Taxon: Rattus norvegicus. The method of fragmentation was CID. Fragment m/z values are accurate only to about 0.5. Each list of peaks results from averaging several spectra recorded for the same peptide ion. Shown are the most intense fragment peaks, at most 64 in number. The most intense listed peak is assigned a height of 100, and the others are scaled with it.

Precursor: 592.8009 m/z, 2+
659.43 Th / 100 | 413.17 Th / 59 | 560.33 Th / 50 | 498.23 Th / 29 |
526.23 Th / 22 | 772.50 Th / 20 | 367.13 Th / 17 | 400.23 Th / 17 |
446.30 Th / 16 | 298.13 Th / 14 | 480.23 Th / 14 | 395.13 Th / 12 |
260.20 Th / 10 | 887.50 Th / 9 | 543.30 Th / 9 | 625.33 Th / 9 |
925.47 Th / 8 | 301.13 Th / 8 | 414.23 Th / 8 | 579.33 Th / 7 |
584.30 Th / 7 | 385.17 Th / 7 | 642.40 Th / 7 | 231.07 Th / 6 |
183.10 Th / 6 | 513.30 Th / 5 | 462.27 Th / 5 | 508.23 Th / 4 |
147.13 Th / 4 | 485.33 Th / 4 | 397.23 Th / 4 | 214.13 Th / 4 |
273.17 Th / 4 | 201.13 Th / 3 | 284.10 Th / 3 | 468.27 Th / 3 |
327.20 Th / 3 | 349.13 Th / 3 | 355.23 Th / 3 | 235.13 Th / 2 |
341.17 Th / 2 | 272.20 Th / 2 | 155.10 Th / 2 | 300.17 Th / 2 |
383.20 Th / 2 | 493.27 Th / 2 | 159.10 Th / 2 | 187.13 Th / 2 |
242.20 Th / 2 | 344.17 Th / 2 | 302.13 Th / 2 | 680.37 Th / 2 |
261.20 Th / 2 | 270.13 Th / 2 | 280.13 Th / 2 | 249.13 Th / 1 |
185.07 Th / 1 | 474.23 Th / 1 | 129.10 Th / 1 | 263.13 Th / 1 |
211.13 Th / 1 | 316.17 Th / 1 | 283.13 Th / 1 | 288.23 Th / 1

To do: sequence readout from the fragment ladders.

Precursor m/z = 592.8009, charge = 2+, neutral mass = 1183.587 Da.

Starting from water plus a proton (19.018), the y series reads from the C-terminus:
y1 147.13: +128.11 = K/Q
y2 260.20: +113.07 = L/I
y3 446.30: +186.10 = W
y4 560.33: +114.03 = N
y5 659.43: +99.10 = V
y6 772.50: +113.07 = L/I
y7 887.50: +115.00 = D
Interval from the last y ion to the full peptide (MH+): 297.09 = residues left unassigned

In the b series, reading runs from the N-terminus and begins at a proton (1.007):
b ion 183.10: +182.09 = residues left unassigned
b ion 298.13: +115.03 = D
b ion 413.17: +115.04 = D
b ion 526.23: +113.06 = L/I
b ion 625.33: +99.10 = V
b ion 925.47: +300.14 = possibly H + Y, or N + W
Beyond the last b ion, up to the whole peptide (MH+, less water): 241.11 = possibly K/Q + L/I

Combined: <gap 182.09>DDLVNWL(K/Q). These steps give only the mass of each gap. Mass does not tell L from I, so L stands for either.

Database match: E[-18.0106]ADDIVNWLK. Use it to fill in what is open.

- E[-18.0106]A: calculated 182.069, observed 182.09
Its calculated mass is 1183.587 Da, and the precursor gives 1183.587.

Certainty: 0.99
Identified fragments:
147.13  y1
260.20  y2
446.30  y3
560.33  y4
659.43  y5
772.50  y6
887.50  y7
183.10  b2
298.13  b3
413.17  b4
526.23  b5
625.33  b6
925.47  b8
543.30  y4-NH3
642.40  y5-NH3
395.13  b4-H2O
508.23  b5-H2O
155.10  a2
385.17  a4
498.23  a5
159.10  immonium W
414.23  b4+i